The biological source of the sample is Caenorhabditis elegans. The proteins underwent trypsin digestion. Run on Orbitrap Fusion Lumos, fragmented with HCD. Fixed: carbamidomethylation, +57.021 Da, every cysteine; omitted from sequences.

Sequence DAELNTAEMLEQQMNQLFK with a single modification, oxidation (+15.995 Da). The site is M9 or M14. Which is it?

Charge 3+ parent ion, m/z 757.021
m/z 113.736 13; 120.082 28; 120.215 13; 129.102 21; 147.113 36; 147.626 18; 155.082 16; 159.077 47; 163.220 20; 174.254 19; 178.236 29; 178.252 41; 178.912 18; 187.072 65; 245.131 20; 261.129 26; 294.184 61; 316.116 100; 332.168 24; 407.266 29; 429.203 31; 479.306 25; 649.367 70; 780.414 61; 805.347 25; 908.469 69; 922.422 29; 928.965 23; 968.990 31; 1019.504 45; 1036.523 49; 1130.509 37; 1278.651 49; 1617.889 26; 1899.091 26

M9 is the site: DAELNTAEM[Oxidation]LEQQMNQLFK. Ion evidence (y6 at 780.414, y7 at 908.469 and y10 at 1278.651) fits M9, not M14.

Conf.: almost certain, 99%
Annotation:
  120.082 F immonium
  129.102 y1-H2O
  147.113 y1
  159.077 a2
  187.072 b2
  261.129 M[Oxidation]L internal
  294.184 y2
  316.116 b3
  407.266 y3
  429.203 b4
  649.367 y5
  780.414 y6
  908.469 y7
  1019.504 y8-NH3
  1036.523 y8
  1278.651 y10